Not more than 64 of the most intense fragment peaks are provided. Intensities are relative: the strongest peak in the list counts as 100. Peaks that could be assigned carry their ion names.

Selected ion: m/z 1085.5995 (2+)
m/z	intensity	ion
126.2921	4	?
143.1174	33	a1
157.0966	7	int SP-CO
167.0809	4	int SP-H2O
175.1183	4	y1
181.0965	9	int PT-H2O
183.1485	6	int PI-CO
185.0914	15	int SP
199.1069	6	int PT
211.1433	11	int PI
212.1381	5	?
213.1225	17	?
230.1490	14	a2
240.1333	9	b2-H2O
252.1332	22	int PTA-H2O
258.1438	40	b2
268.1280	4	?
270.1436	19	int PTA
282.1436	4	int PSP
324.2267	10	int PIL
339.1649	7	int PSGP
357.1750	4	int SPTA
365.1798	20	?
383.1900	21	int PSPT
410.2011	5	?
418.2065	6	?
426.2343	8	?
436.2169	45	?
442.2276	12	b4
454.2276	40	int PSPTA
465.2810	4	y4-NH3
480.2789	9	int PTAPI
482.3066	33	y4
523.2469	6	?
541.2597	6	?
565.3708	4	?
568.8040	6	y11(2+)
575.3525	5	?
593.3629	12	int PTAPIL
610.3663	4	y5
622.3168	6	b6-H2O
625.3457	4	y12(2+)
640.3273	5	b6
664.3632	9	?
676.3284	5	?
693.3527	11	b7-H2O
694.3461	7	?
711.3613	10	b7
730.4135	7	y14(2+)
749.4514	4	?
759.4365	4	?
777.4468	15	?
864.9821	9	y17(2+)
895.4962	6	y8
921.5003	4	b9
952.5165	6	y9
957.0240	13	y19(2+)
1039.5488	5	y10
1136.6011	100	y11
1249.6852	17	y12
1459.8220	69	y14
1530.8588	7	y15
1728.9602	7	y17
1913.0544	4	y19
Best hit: (+57.02)-LSPSPTAPILPSGPSTQPPLR, 65%
Neutral mass: 2169.184 Da

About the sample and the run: Organisms in this study: Homo sapiens and Mus musculus. The sample: strain: AsPC-1 (pancreatic cancer cell line); material: exosomes from cell culture supernatant; extract: sequential ultracentrifugation, tryptic digest. The digestion used trypsin. Dissociation method: HCD.